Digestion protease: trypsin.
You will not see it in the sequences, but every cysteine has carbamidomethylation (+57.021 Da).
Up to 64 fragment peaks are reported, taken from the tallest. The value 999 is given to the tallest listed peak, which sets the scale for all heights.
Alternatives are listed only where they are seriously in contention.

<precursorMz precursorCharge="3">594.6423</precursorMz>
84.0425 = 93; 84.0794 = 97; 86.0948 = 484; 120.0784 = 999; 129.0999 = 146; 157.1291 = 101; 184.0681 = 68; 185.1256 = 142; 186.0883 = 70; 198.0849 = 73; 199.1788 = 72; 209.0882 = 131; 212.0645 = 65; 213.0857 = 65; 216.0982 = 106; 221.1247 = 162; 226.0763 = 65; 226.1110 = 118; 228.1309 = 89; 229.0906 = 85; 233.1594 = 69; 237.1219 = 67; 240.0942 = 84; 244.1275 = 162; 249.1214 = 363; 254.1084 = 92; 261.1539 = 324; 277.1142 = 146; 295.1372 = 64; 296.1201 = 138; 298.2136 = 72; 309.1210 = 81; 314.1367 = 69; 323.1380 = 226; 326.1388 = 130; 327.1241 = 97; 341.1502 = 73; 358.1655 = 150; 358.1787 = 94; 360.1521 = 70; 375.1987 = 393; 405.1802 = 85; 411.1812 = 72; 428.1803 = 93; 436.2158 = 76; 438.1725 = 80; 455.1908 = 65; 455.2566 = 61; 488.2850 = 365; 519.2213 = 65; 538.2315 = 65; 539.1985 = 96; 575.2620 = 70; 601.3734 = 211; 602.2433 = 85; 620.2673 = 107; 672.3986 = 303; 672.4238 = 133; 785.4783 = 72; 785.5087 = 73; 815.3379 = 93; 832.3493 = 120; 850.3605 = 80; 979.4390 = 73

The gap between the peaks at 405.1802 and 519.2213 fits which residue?
The residue mass of asparagine (N) is 114.0429, which matches the gap of 114.0411.

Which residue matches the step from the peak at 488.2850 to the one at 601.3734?
Spacing 113.0884 -> leucine or isoleucine (L/I), residue mass 113.0841.

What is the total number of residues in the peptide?
15 amino acid residues.

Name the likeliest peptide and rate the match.
FEQNTETFLALLNNK
Probability correct: 0.99
Could also be: none

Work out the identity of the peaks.
imm(K-NH3) (84.0794), imm(L/I) (86.0948), imm(F) (120.0784), int NT (216.0982), y2-NH3 (244.1275), a2 (249.1214), y2 (261.1539), b2 (277.1142), int LAL (298.2136), y3-NH3 (358.1787), y3 (375.1987), b3 (405.1802), y4 (488.2850), b4 (519.2213), y5 (601.3734), b5 (620.2673), y6 (672.3986), y7 (785.4783), b7-H2O (832.3493), b7 (850.3605)